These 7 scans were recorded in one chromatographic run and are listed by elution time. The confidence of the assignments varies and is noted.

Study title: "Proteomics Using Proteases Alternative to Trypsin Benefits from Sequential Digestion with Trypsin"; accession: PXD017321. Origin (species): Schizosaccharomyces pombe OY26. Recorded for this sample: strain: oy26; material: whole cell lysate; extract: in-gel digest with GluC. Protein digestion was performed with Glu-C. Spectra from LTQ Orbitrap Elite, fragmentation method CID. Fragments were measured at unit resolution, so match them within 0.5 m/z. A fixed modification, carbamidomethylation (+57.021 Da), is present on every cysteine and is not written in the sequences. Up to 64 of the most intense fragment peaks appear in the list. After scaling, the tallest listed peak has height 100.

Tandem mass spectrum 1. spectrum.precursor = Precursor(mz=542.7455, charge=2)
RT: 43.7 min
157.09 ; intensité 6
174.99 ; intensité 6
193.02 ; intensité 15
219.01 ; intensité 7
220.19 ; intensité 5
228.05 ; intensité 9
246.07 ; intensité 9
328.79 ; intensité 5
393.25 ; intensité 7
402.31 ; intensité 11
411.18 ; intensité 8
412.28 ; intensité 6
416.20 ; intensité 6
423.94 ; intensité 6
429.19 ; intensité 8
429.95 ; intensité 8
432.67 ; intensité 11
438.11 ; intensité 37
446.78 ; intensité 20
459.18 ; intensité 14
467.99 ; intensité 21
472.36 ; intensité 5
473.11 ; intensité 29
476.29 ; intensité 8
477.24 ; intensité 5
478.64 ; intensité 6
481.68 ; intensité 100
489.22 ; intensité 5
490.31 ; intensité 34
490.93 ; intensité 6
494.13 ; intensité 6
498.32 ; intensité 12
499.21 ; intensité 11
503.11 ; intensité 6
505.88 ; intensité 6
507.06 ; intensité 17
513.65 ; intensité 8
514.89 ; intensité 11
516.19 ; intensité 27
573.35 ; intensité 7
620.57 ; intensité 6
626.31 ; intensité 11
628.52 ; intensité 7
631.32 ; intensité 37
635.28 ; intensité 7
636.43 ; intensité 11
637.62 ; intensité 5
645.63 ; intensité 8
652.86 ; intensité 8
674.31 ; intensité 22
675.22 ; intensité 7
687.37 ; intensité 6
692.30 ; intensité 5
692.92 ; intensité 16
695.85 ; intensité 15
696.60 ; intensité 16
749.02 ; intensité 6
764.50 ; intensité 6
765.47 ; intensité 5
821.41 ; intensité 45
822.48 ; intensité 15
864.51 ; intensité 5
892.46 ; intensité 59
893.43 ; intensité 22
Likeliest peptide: RMGNNTFASS (prob. 0.99)
Modifications: none | Formula: C43H69N15O16S | Protein match: GTP-binding protein ypt1 (ypt1, P11620) | Precursor neutral mass: 1083.476 Da
Peak assignments: 193.02 is y2, 411.18 is y4, 626.31 is y6, 459.18 is b4, 573.35 is b5, 674.31 is b6, 821.41 is b7, 892.46 is b8, 446.78 is b8(2+), 490.31 is b9(2+), 174.99 is y2-H2O, 246.07 is y3-H2O, 393.25 is y4-H2O, 675.22 is b6 isotope, 822.48 is b7 isotope, 893.43 is b8 isotope

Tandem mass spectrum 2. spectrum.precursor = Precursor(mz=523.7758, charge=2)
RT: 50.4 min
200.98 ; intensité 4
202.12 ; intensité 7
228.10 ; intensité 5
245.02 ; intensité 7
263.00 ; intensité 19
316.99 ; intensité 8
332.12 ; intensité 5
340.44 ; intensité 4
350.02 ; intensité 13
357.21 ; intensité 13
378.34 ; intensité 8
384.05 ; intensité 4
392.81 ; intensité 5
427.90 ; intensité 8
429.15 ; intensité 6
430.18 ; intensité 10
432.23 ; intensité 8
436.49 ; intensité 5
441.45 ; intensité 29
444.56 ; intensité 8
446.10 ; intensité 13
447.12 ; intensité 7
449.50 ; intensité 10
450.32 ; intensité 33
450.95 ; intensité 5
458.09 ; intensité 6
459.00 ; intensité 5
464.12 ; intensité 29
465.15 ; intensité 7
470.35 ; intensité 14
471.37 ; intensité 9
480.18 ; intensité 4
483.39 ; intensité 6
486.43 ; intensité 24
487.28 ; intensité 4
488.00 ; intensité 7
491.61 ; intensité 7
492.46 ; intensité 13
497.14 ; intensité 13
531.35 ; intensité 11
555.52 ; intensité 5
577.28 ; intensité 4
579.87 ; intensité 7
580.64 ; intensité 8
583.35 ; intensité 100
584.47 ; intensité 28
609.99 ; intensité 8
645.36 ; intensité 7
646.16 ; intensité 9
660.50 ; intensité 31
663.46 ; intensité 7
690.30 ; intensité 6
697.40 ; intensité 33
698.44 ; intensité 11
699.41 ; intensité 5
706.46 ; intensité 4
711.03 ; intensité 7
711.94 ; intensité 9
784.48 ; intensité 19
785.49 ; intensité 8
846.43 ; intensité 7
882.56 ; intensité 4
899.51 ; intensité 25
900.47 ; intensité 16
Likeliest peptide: VTRLINSDE (prob. 0.99)
Modifications: none | Formula: C43H75N13O17 | Precursor neutral mass: 1045.537 Da
Peak assignments: 263.00 is y2, 350.02 is y3, 464.12 is y4, 577.28 is y5, 690.30 is y6, 846.43 is y7, 357.21 is b3, 470.35 is b4, 583.35 is b5, 697.40 is b6, 784.48 is b7, 899.51 is b8, 450.32 is b8(2+), 245.02 is y2-H2O, 332.12 is y3-H2O, 446.10 is y4-H2O, 465.15 is y4 isotope, 584.47 is b5 isotope, 698.44 is b6 isotope, 785.49 is b7 isotope, 900.47 is b8 isotope

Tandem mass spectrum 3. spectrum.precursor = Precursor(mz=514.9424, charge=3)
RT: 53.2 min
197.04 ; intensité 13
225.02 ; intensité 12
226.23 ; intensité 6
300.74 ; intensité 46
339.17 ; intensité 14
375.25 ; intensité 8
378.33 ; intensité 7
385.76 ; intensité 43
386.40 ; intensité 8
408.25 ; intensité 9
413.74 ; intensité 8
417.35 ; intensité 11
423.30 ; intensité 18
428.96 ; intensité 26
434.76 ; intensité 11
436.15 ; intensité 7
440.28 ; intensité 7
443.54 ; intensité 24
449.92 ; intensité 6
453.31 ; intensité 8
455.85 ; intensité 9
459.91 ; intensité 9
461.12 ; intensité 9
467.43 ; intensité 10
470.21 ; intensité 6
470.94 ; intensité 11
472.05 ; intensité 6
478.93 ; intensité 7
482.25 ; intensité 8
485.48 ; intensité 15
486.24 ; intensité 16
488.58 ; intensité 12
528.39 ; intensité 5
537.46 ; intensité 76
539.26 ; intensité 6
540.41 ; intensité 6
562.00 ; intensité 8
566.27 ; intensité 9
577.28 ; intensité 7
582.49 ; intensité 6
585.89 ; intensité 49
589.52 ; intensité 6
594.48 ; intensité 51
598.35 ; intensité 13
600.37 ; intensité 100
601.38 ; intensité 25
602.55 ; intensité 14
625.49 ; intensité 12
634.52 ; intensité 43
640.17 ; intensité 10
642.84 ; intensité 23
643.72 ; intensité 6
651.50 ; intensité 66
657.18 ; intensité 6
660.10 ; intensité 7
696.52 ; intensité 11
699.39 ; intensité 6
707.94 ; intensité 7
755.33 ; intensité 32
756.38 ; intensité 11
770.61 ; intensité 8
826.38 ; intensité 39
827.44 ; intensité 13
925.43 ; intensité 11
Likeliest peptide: QLNNSTDAVPKKLD (prob. 0.99)
Modifications: none | Formula: C65H111N19O24 | Protein match: Transaldolase (tal1, O42700) | Precursor neutral mass: 1541.805 Da
Peak assignments: 375.25 is y3, 600.37 is y5, 300.74 is y5(2+), 770.61 is y7, 385.76 is y7(2+), 443.54 is y8(2+), 537.46 is y10(2+), 594.48 is y11(2+), 651.50 is y12(2+), 707.94 is y13(2+), 470.21 is b4, 470.94 is b13(3+), 486.24 is y4-NH3, 582.49 is y5-H2O, 528.39 is y10-H2O(2+), 339.17 is b3-NH3, 453.31 is b4-NH3, 539.26 is b5-H2O, 378.33 is b7-H2O(2+), 413.74 is b8-H2O(2+), 925.43 is b9-H2O, 696.52 is b13-H2O(2+), 601.38 is y5 isotope

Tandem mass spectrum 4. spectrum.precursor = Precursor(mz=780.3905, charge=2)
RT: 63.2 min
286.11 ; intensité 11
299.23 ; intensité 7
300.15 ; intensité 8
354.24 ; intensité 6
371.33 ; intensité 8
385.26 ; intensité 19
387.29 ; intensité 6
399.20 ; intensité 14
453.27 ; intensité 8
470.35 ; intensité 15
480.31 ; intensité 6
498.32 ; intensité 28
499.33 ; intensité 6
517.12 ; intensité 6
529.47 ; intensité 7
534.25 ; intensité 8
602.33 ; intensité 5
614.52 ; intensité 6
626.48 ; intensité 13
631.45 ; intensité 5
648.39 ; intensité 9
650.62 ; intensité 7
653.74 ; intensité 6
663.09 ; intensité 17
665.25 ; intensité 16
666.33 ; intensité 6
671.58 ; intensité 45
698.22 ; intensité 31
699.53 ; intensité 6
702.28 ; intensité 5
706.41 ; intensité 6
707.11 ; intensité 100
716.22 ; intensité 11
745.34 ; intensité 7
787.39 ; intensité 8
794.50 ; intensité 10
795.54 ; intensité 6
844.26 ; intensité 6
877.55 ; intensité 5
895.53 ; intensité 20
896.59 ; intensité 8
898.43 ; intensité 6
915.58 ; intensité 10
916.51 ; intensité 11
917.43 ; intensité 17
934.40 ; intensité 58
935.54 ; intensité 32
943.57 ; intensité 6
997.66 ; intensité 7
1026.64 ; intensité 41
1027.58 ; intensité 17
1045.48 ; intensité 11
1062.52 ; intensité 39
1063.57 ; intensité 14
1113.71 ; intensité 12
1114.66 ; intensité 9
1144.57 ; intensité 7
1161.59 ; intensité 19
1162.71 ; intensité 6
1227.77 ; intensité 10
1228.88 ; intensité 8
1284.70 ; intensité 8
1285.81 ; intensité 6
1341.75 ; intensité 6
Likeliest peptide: IGEVVKPATMSNNAE (prob. 0.99)
Modifications: none | Formula: C65H110N18O24S | Protein match: Glutamyl endopeptidase (sspA, P0C1U8) | Precursor neutral mass: 1558.766 Da
Peak assignments: 534.25 is y5, 665.25 is y6, 934.40 is y9, 1062.52 is y10, 1161.59 is y11, 300.15 is b3, 399.20 is b4, 498.32 is b5, 626.48 is b6, 794.50 is b8, 895.53 is b9, 1026.64 is b10, 1113.71 is b11, 1227.77 is b12, 1341.75 is b13, 671.58 is b13(2+), 707.11 is b14(2+), 517.12 is y5-NH3, 917.43 is y9-NH3, 1045.48 is y10-NH3, 1144.57 is y11-NH3, 480.31 is b5-H2O, 706.41 is b7-NH3, 877.55 is b9-H2O, 371.33 is a4, 470.35 is a5, 499.33 is b5 isotope, 666.33 is y6 isotope, 795.54 is b8 isotope, 896.59 is b9 isotope, 935.54 is y9 isotope, 1027.58 is b10 isotope, 1063.57 is y10 isotope, 1114.66 is b11 isotope, 1162.71 is y11 isotope, 1228.88 is b12 isotope

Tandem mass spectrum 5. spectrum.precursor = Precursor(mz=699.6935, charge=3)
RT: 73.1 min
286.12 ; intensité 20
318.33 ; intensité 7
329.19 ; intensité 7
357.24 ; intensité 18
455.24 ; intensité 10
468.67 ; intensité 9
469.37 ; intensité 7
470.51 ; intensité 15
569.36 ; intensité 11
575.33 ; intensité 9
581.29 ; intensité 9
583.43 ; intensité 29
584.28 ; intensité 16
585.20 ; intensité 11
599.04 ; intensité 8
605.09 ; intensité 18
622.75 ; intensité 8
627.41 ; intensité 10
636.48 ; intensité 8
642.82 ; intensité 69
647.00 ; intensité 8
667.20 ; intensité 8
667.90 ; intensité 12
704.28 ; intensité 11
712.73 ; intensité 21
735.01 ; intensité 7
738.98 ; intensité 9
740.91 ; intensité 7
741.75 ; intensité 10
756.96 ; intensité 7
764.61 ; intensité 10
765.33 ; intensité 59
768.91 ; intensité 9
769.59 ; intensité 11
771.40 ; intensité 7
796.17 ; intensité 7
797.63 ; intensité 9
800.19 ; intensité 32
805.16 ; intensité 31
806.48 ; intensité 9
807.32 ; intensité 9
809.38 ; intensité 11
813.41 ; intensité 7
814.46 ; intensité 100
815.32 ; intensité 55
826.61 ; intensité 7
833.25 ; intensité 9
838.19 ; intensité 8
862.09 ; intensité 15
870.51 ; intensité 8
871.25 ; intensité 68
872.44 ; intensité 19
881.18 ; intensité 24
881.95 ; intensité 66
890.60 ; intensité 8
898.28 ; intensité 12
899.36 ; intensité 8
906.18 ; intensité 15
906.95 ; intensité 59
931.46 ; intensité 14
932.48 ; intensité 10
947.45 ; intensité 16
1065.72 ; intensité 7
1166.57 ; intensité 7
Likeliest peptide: GDLAIVKFSPNEQN(deam)KHIGE (prob. 0.80) or GDLAIVKFSPNEQ(deam)NKHIGE (prob. 0.10) or GDLAIVKFSPN(deam)EQNKHIGE (prob. 0.05)
Same sequence; the site is what is uncertain.
Protein match: Glutamyl endopeptidase (sspA, P0C1U8) | Precursor neutral mass: 2096.059 Da
Peak assignments (top candidate): 318.33 is y3, 455.24 is y4, 583.43 is y5, 1166.57 is y10, 765.33 is y13(2+), 814.46 is y14(2+), 871.25 is y15(2+), 581.29 is y15(3+), 906.95 is y16(2+), 642.82 is y17(3+), 286.12 is b3, 357.24 is b4, 470.51 is b5, 569.36 is b6, 931.46 is b9, 890.60 is b16(2+), 947.45 is b17(2+), 809.38 is y7-NH3, 329.19 is a4, 627.41 is y11(2+) or b12-H2O(2+), 932.48 is b9 isotope

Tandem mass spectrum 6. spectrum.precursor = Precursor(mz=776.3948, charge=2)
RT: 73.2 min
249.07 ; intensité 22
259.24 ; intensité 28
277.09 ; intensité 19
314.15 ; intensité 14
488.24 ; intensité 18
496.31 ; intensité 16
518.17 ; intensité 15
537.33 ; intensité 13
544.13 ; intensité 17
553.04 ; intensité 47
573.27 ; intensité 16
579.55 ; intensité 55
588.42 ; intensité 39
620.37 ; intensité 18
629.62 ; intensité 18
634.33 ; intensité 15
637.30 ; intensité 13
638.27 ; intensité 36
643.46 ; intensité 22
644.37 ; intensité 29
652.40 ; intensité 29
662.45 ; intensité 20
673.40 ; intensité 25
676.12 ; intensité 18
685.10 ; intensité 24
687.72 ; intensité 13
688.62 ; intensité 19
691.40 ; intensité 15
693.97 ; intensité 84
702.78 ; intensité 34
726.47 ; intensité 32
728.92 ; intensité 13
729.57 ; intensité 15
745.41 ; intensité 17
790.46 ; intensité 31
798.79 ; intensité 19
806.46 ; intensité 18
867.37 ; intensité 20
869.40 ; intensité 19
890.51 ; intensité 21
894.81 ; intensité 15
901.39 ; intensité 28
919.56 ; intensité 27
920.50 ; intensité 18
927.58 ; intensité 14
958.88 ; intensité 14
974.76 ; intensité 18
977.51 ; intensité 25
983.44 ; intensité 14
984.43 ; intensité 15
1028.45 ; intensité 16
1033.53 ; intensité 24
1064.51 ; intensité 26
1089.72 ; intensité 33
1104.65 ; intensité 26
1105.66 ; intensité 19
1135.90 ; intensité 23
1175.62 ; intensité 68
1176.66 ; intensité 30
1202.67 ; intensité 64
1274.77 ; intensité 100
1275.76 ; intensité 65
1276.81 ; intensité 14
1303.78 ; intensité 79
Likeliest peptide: TFVKTNDLNAAVEE with an M+1 precursor (prob. 0.90)
Modifications: none | Formula: C67H107N17O25 | Protein match: Dihydroxyacetone kinase 1 (dak1, O13902) | Precursor neutral mass: 1550.775 Da (M+1 peak)
Peak assignments: 277.09 is y2, 518.17 is y5, 745.41 is y7, 249.07 is b2, 691.40 is b6, 806.46 is b7, 919.56 is b8, 1033.53 is b9, 1104.65 is b10, 553.04 is b10(2+), 1175.62 is b11, 588.42 is b11(2+), 1274.77 is b12, 259.24 is y2-H2O, 673.40 is b6-H2O, 901.39 is b8-H2O, 920.50 is b8 isotope, 1105.66 is b10 isotope, 1176.66 is b11 isotope, 1275.76 is b12 isotope

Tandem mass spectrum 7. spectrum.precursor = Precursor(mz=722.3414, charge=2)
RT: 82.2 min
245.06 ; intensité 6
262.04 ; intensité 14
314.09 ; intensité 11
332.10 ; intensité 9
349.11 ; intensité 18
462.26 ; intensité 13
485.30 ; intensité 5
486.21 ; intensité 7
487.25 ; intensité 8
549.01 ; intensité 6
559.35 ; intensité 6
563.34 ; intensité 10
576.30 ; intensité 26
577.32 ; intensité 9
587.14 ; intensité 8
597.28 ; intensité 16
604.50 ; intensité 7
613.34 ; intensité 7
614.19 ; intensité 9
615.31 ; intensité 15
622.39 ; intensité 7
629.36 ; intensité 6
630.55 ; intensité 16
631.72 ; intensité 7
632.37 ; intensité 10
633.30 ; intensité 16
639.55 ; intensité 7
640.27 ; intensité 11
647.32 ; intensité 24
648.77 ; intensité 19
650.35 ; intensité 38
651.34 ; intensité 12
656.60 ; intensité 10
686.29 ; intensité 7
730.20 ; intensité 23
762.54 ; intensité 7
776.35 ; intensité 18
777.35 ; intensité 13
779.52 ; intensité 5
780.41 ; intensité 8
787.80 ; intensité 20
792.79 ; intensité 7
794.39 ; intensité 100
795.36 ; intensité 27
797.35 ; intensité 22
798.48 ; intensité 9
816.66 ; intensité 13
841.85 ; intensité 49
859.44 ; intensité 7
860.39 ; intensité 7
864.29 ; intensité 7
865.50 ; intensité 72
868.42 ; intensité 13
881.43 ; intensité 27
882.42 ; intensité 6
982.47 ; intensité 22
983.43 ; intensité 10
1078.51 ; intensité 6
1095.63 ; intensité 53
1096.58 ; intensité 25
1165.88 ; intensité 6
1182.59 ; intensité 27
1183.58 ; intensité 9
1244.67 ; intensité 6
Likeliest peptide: AKNFN(deam)AFSTLSNE (prob. 0.90)
Modifications: deamidation on N5 | Formula: C63H94N16O23 | Protein match: Large ribosomal subunit protein eL13 (rpl13, O74175) | Precursor neutral mass: 1442.668 Da
Peak assignments: 262.04 is y2, 349.11 is y3, 462.26 is y4, 563.34 is y5, 650.35 is y6, 797.35 is y7, 868.42 is y8, 983.43 is y9, 1244.67 is y11, 314.09 is b3, 576.30 is b5, 647.32 is b6, 794.39 is b7, 881.43 is b8, 982.47 is b9, 1095.63 is b10, 1182.59 is b11, 245.06 is y2-NH3, 332.10 is y3-NH3, 633.30 is y6-NH3, 780.41 is y7-NH3, 559.35 is b5-NH3, 629.36 is b6-H2O, 776.35 is b7-H2O, 1078.51 is b10-NH3, 577.32 is b5 isotope, 651.34 is y6 isotope, 795.36 is b7 isotope, 798.48 is y7 isotope, 882.42 is b8 isotope, 1096.58 is b10 isotope, 1183.58 is b11 isotope